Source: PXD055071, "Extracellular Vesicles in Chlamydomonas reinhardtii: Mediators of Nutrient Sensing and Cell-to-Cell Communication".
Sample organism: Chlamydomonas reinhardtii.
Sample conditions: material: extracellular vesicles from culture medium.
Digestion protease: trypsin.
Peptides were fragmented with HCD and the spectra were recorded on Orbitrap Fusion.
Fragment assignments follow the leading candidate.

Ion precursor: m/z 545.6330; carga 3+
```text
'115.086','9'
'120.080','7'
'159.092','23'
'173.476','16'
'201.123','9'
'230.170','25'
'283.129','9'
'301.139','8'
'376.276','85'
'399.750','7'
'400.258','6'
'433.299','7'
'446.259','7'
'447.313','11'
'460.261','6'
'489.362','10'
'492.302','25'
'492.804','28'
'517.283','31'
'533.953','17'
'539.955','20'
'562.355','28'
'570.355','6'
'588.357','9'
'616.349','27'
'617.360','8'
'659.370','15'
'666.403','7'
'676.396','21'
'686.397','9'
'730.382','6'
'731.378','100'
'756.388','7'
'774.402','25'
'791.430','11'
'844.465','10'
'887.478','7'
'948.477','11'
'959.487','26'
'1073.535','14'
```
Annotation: y(1) +K[+229.1629] 376.276; y(2) +W 562.355; y(3) +N 676.396; y(4) +D 791.430; b(2) +[+229.1629]-ET 460.261; b(3) +G 517.283; b(4) +V 616.349; b(5) +D 731.378; b(6) +L 844.465; b(7) +D 959.487; b(8) +N 1073.535; y(3)-17 659.370; y(4)-17 774.402; y(5)-17 887.478; a(4) 588.357; prec-17^3 539.955; W immonium 159.092; cleaved tag 230.170
Likeliest peptide: [+229.1629]-ETGVDLDNWK[+229.1629] - near certain
Monoisotopic mass: 1633.8717 Da; Backbone bonds with an ion: 8 of 9; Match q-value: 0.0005; Species: Chlamydomonas reinhardtii; Residues the ladder does not order: E1-T2